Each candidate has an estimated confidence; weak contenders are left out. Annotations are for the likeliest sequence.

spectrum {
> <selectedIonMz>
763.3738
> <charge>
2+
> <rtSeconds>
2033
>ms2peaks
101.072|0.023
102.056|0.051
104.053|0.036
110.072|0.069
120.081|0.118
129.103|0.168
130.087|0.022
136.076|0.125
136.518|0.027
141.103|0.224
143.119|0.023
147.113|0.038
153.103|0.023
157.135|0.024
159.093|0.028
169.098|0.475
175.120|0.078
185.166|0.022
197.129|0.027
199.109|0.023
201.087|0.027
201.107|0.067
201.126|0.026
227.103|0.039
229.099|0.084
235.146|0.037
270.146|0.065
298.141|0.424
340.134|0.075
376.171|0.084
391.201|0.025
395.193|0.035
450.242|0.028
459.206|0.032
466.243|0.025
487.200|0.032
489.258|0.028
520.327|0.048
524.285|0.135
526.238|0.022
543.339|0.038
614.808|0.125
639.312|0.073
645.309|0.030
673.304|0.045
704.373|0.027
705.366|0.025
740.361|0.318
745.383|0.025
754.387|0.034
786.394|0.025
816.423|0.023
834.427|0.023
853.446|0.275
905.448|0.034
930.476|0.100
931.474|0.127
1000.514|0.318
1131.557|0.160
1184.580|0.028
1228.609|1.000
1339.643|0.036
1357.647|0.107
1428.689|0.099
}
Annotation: [(102.06, "imm E"), (104.05, "imm M"), (120.08, "imm F"), (141.10, "a(2)"), (169.10, "b(2)"), (175.12, "y(1)"), (199.11, "int. EP-28"), (201.09, "int. AE"), (201.11, "int. PM-28"), (227.10, "int. EP"), (229.10, "int. PM"), (270.15, "a(3)"), (298.14, "b(3)"), (376.17, "int. PMF"), (395.19, "b(4)"), (489.26, "int. PMFI"), (524.29, "y(4)"), (526.24, "b(5)"), (614.81, "y(10)^2"), (639.31, "y(5)"), (645.31, "a(6)"), (673.30, "b(6)"), (740.36, "y(6)"), (786.39, "b(7)"), (853.45, "y(7)"), (1000.51, "y(8)"), (1131.56, "y(9)"), (1228.61, "y(10)"), (1339.64, "y(11)-18"), (1357.65, "y(11)"), (1428.69, "y(12)")]
Assignment: PAEPMFITDTTFR [firm, 99%]
Theoretical neutral mass: 1524.7283 Da | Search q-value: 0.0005 | Source protein: HMGL-like domain protein (DVU_0398, Q72F17) | Observed mass: 1524.733 Da

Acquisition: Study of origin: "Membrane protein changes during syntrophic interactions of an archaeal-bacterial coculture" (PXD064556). The study covers Nitratidesulfovibrio vulgaris str. Hildenborough and Methanococcus maripaludis S2. Conditions of this sample: material: whole cells; medium: CCMA medium, anaerobic, 37 °C; time: stationary phase. The proteins were cleaved with trypsin. Instrument = Orbitrap Exploris 480; fragmentation = HCD.